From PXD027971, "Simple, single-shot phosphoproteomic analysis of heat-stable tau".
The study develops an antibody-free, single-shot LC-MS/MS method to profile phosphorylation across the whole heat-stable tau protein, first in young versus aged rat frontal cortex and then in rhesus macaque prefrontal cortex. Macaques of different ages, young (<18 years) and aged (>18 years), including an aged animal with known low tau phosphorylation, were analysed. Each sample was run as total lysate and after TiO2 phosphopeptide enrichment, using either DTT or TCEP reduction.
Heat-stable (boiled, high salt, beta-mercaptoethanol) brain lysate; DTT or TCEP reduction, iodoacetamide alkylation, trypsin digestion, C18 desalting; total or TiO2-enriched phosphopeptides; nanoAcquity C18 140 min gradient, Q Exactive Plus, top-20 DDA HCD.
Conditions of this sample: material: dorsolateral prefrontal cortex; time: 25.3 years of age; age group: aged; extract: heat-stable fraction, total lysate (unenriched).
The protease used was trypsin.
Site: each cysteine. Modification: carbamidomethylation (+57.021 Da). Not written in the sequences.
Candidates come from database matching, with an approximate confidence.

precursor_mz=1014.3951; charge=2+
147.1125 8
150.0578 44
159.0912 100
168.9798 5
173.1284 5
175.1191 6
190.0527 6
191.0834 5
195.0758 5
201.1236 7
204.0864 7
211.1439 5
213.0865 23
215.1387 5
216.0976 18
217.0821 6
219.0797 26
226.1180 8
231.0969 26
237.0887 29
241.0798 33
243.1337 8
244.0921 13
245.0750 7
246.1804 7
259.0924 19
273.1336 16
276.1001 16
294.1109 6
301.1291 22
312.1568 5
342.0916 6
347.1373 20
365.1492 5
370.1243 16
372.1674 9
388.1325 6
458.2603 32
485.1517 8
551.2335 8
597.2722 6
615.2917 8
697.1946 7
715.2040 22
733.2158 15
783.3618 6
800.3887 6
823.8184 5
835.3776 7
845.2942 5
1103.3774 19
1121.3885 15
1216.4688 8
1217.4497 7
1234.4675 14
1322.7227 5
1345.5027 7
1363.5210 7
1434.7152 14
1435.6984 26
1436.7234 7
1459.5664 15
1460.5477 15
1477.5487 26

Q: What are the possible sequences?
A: EEEDDDMKELENWAGSM
Confidence: 99%
Lower-ranked matches: none

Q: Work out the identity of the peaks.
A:
150.0578: y1
159.0912: imm(W)
215.1387: int. EL-CO
216.0976: int. AGS
217.0821: int. ED-CO
219.0797: y2-H2O
231.0969: a2
237.0887: y2
241.0798: b2-H2O
243.1337: int. EL
244.0921: int. EN
245.0750: int. ED
259.0924: b2
273.1336: int. NW-CO
276.1001: y3-H2O
294.1109: y3
301.1291: int. NW
347.1373: y4-H2O
365.1492: y4
370.1243: b3-H2O
372.1674: int. NWA
388.1325: b3
485.1517: b4-H2O
551.2335: y5
715.2040: b6-H2O
733.2158: b6
823.8184: b13-NH3²⁺
1103.3774: b9-H2O
1121.3885: b9
1216.4688: b10-H2O
1217.4497: b10-NH3
1234.4675: b10
1345.5027: b11-H2O
1363.5210: b11
1459.5664: b12-H2O
1460.5477: b12-NH3
1477.5487: b12